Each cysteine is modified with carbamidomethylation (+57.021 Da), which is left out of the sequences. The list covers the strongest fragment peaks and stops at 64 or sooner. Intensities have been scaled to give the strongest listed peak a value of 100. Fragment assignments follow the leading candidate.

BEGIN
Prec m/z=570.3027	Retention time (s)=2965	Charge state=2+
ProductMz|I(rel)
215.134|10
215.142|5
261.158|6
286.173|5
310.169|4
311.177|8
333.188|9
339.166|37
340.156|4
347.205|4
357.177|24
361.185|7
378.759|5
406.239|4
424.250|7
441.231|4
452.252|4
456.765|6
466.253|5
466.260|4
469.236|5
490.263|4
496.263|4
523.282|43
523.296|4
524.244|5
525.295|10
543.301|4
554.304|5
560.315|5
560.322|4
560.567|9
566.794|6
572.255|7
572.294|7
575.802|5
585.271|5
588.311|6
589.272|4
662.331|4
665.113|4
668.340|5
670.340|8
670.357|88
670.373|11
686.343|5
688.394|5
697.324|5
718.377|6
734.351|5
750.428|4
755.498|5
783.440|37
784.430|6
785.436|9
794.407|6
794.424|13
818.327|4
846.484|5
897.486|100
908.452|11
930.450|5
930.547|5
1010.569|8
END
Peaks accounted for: 466.260 is y4+, 523.282 is y5+, 670.357 is y6+, 783.440 is y7+, 897.486 is y8+, 1010.569 is y9+, 357.177 is b3+, 339.166 is b3-H2O+, 452.252 is b4-H2O+, 215.142 is a2+, 261.158 is LF internal, 361.185 is FGGV internal
Proposed sequence: EINLFGGVYK
How sure: very high
Theoretical neutral mass: 1138.6023 Da | Intensity explained: 54% | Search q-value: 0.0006 | Taxon: Candidatus Lokiarchaeum | Order not shown by the fragments: G7-K10

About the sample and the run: Species of origin: Candidatus Lokiarchaeum ossiferum. Experimental condition: material: formaldehyde-crosslinked cell lysate; treatment: anti-Lokiactin antibody pull-down; extract: immunoprecipitation, on-bead digest. Digestion protease: trypsin. These spectra were measured on timsTOF HT.